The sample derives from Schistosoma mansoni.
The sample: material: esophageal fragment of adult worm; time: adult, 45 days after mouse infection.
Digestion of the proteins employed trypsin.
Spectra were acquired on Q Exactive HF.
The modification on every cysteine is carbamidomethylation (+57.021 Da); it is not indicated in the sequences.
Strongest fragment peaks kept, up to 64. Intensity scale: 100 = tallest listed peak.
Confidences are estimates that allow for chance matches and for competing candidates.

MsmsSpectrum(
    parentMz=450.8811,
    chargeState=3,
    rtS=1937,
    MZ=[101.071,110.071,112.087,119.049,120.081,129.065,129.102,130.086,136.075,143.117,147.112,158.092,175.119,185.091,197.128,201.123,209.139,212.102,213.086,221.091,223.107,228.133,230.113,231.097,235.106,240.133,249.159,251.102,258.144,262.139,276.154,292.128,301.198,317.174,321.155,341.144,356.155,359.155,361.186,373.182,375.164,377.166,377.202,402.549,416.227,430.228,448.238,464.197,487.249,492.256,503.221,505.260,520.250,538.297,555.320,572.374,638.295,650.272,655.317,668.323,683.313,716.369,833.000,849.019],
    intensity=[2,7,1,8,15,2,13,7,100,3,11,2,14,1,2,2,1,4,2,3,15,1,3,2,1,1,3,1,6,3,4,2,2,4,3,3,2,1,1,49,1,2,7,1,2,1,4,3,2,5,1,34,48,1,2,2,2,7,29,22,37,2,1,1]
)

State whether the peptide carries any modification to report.
No reportable modification.

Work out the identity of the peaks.
y1 +K (147.112), y2 +E (276.154), y3 +T (377.202), y4 +A (448.238), y5 +G (505.260), y6 +Y (668.323), b3 +RTD (373.182), b4 +F (520.250), b5 +Y (683.313), y1-H2O (129.102), y1-NH3 (130.086), y2-H2O (258.144), y4-H2O (430.228), y5-H2O (487.249), b3-NH3 (356.155), b4-NH3 (503.221), a4 (492.256), a5 (655.317), internal GA-CO (101.071), internal GA (129.065), internal GAT-H2O (212.102), internal TE-H2O (213.086), internal YG (221.091), internal GAT (230.113), internal TE (231.097), internal YGA (292.128), internal GATE (359.155), immonium R-NH3 (112.087), immonium F (120.081), immonium Y (136.075)

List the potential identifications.
RTDFYYGATEK, probability 99%